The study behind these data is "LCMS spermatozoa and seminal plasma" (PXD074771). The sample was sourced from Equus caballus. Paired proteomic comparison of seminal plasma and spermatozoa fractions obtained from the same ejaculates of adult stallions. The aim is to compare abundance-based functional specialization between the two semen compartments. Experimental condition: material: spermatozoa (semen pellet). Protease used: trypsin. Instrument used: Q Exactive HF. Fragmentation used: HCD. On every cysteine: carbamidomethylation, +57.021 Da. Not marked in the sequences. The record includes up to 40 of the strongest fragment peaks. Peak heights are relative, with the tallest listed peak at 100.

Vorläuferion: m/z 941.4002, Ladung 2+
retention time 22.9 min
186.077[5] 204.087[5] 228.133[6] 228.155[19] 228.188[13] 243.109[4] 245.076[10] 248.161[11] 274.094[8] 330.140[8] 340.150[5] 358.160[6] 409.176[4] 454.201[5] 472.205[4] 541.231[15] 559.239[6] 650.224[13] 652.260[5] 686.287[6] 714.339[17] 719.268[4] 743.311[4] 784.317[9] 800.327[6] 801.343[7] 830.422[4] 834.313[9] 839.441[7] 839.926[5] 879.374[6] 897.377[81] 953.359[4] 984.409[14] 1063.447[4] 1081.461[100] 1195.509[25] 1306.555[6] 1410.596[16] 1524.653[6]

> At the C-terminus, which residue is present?
Lysine [K].

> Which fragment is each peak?
248.161: y(2), 686.287: y(5), 743.311: y(6), 800.327: y(7), 897.377: y(8), 984.409: y(9), 1081.461: y(10), 541.231: y(10)^2, 1195.509: y(11), 1410.596: y(13), 1524.653: y(14), 245.076: b(2), 358.160: b(3), 472.205: b(4), 559.239: b(5), 801.343: b(7), 879.374: y(8)-H2O, 1063.447: y(10)-H2O, 1306.555: y(12)-NH3, 340.150: b(3)-H2O, 454.201: b(4)-H2O, 784.317: b(7)-NH3, 228.133: internal LN, 243.109: internal QN, 330.140: internal NSQ, 650.224: internal PGGCYD

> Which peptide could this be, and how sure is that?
{"EDLNSQNPSPGGCYDTK": "near certain"}

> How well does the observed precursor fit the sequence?
The expected m/z is 941.3996, making the error +0.6 ppm.

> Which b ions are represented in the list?
b2, b3, b4, b5 and b7.

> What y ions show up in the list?
y2, y5, y6, y7, y8, y9, y10, y11, y13 and y14.

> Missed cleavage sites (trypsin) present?
Zero missed sites.